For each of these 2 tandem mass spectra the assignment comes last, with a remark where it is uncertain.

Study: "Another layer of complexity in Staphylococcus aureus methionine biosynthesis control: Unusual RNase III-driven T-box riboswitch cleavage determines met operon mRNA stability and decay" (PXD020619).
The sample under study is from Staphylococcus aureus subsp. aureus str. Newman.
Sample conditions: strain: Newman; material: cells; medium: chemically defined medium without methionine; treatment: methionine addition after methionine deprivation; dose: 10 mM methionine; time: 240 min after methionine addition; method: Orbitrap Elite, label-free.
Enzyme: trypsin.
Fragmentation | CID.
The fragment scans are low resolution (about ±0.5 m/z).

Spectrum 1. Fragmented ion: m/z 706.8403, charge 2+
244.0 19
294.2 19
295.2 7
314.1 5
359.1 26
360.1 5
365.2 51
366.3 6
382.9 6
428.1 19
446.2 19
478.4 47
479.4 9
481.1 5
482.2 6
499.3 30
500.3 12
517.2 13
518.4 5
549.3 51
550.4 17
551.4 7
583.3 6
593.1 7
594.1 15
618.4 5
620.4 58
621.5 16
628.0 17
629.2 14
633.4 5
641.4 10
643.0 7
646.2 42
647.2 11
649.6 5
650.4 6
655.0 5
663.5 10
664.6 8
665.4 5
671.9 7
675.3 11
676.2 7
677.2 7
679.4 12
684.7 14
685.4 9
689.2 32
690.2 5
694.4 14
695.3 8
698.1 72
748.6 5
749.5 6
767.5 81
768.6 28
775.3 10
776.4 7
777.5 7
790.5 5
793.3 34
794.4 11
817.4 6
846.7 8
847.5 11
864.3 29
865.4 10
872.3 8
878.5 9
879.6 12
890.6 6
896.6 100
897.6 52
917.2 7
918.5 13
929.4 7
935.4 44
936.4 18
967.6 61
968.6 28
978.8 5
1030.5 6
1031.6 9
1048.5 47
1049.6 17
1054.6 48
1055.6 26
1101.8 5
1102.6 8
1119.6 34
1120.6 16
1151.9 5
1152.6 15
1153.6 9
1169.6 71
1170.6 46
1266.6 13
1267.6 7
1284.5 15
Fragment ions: b2 (244.0), y2 (294.2), b3 (359.1), b3 isotope (360.1), y3 (365.2), y3 isotope (366.3), b4-H2O (428.1), b4 (446.2), y4 (478.4), y4 isotope (479.4), b5-H2O (499.3), b5-H2O isotope (500.3), b5 (517.2), b5 isotope (518.4), y5 (549.3), y5 isotope (550.4), y6 (620.4), y6 isotope (621.5), y12²⁺ (643.0), b6 (646.2), b6 isotope (647.2), prec-H2O²⁺ (698.1), y7-H2O (749.5), y7 (767.5), y7 isotope (768.6), b7-H2O (775.3), b7 (793.3), b7 isotope (794.4), b8 (864.3), b8 isotope (865.4), y8-H2O (878.5), y8 (896.6), y8 isotope (897.6), b9 (935.4), b9 isotope (936.4), y9 (967.6), y9 isotope (968.6), b10-H2O (1030.5), b10 (1048.5), b10 isotope (1049.6), y10 (1054.6), y10 isotope (1055.6), b11 (1119.6), b11 isotope (1120.6), y11 (1169.6), y11 isotope (1170.6), b12 (1266.6)
Best candidate: [Carbamidomethyl]-ADDSAEFAALAFK - 70% / AD[Carbamidomethyl]DSAEFAALAFK - 10% / other - 20%
Observed mass: 1411.666 Da

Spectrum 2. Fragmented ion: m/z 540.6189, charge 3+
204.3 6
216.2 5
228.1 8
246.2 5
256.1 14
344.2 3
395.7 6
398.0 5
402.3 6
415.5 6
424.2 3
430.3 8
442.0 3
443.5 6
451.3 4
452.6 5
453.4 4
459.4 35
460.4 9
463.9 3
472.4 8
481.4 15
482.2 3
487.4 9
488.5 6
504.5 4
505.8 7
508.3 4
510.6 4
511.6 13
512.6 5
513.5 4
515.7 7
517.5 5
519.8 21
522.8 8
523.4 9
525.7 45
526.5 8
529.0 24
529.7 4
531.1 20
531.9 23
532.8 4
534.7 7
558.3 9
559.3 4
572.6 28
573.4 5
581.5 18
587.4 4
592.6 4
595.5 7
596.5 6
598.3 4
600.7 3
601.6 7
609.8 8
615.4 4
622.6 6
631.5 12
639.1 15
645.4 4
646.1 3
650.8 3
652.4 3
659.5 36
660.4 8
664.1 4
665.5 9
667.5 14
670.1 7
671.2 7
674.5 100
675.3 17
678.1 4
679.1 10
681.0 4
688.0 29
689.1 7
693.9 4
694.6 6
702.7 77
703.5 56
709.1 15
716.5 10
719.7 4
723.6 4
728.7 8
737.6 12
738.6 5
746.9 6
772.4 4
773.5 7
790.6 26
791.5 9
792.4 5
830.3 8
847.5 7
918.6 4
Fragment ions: y2 (246.2), b3 (344.2), b4 (459.4), b4 isotope (460.4), b8²⁺ (481.4), b9²⁺ (531.9), y5 (558.3), y5 isotope (559.3), y10²⁺ (581.5), b5 (587.4), b11²⁺ (631.5), y11²⁺ (639.1), y6 (659.5), y6 isotope (660.4), y12²⁺ (674.5), b12-H2O²⁺ (679.1), b12²⁺ (688.0), b13²⁺ (737.6), y7 (790.6), y7 isotope (791.5), b7 (830.3), y8 (918.6)
Best candidate: [Carbamidomethyl]-SKADQDKMTQALVK - 60% / SK[Carbamidomethyl]ADQDKMTQALVK - 15% / SKADQDK[Carbamidomethyl]MTQALVK - 5% / other - 20%
Observed mass: 1618.835 Da